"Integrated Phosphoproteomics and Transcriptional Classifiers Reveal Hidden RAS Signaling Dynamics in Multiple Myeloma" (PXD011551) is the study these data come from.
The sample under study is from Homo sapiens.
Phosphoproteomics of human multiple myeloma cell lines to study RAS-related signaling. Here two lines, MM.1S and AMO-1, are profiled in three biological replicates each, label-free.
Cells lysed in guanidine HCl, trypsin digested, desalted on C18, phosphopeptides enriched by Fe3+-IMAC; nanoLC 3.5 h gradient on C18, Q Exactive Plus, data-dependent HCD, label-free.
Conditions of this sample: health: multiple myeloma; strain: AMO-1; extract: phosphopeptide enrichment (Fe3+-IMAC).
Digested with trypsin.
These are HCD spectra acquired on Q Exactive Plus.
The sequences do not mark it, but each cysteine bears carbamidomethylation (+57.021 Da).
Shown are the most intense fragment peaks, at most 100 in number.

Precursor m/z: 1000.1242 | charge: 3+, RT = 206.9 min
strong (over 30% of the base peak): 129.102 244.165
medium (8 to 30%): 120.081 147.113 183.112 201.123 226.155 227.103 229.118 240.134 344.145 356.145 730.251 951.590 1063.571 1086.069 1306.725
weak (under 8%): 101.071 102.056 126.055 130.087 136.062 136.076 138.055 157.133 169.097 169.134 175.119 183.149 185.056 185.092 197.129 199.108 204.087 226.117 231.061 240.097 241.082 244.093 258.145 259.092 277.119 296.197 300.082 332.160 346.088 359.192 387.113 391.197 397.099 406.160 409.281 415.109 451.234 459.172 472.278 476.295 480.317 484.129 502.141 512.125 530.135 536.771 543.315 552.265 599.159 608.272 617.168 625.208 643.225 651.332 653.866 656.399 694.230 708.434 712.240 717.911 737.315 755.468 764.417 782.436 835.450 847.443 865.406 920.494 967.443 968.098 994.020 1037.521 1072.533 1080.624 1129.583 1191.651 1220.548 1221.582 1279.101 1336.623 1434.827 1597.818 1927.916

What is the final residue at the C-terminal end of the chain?
K = lysine.

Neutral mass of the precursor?
Take the m/z, subtract 1.00728, multiply what remains by 3, and you get 2997.351 Da.

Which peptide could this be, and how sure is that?
LDDDS[Phospho]DSPSFFEEKPEEPVVLALDPK (confidence 85%) or LDDDSDS[Phospho]PSFFEEKPEEPVVLALDPK (confidence 10%)

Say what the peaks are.
147.113 y1; 244.165 y2; 359.192 y3; 472.278 y4; 543.315 y5; 656.399 y6; 755.468 y7; 951.590 y9; 476.295 y9++; 1080.624 y10; 1306.725 y12; 653.866 y12++; 1434.827 y13; 717.911 y13++; 782.436 y14++; 920.494 y16++; 994.020 y17++; 1086.069 y19++; 1129.583 y20++; 229.118 b2; 344.145 b3; 459.172 b4; 129.102 y1-H2O; 130.087 y1-NH3; 226.155 y2-H2O; 1191.651 y11-H2O; 1336.623 y24-H3PO4++; 643.225 b6-H3PO4; 730.251 b7-H3PO4; 201.123 a2; 169.134 internal-PV-CO; 185.092 internal-SP; 197.129 internal-PV; 199.108 internal-PE-CO; 227.103 internal-PE; 231.061 internal-DD; 240.134 internal-EK-H2O; 241.082 internal-EE-H2O; 258.145 internal-EK; 259.092 internal-EE; 277.119 internal-FE; 296.197 internal-PVV; 332.160 internal-PSF; 346.088 internal-DDD; 356.145 internal-PEE; 406.160 internal-FEE; 409.281 internal-PVVL; 480.317 internal-PVVLA; 552.265 internal-PEEPV; 608.272 internal-PSFFE; 651.332 internal-PEEPVV; 737.315 internal-PSFFEE; 102.056 immonium E; 120.081 immonium F

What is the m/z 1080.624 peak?
The signal at m/z 1080.624 corresponds to y10, namely the last 10 residues (EPVVLALDPK), charge 1+.